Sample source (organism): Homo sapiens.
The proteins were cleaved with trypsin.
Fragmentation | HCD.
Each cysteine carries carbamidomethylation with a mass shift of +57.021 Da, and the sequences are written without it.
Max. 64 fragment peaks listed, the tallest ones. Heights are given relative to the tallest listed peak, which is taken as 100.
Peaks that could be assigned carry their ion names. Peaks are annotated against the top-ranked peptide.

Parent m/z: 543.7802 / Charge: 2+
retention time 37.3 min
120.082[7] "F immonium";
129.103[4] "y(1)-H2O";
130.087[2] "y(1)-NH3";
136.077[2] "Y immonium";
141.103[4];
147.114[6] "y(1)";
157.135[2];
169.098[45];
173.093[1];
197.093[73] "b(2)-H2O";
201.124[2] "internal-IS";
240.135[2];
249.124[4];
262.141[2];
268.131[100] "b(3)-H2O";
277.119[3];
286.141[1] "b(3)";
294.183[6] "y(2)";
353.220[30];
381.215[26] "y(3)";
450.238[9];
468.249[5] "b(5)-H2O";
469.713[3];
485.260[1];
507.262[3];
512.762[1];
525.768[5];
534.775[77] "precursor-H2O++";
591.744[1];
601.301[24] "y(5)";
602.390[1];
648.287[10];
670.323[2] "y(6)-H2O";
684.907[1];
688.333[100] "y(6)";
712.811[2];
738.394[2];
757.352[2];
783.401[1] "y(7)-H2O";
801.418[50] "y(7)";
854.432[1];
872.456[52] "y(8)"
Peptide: [Acetyl]-TAAISGYSFK
Confidence in the match: 99%
Other contenders: none found
Chemical formula: C50H75N11O16; Theoretical neutral mass: 1085.5393 Da; Cleavages seen: 7 of 9; From protein: Coagulation factor XI (F11, P03951); Organism: Homo sapiens; Precursor neutral mass: 1085.546 Da